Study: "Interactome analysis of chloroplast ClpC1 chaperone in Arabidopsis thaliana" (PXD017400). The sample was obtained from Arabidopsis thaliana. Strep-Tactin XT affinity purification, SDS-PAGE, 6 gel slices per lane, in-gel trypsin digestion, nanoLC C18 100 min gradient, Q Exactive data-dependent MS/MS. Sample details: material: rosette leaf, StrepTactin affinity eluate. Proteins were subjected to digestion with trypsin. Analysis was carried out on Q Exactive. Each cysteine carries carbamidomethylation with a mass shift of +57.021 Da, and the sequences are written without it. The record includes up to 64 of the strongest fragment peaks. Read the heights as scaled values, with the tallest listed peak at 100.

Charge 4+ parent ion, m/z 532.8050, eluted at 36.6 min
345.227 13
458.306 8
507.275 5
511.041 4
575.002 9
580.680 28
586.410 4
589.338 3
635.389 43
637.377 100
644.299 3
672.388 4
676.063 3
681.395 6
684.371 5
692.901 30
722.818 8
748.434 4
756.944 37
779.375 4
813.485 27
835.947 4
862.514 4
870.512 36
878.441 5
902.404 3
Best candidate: SMGINLKDARVEVEKIIGR [0.99]
Chemical formula: C91H162N28O28S
Theoretical neutral mass: 2127.1834 Da
Bonds covered: 9 of 18
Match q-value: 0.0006
Observed mass: 2127.191 Da
Order not fixed by the main ion series: S1-M2, G3-I4, A9-E14, I17-R19
Explained peaks: 345.227 is y3 | 458.306 is y4 | 586.410 is y5 | 635.389 is y11^2 | 692.901 is y12^2 | 756.944 is y13^2 | 813.485 is y14^2 | 870.512 is y15^2 | 580.680 is y15^3 | 637.377 is y17^3 | 835.947 is b15^2 | 748.434 is y13-NH3^2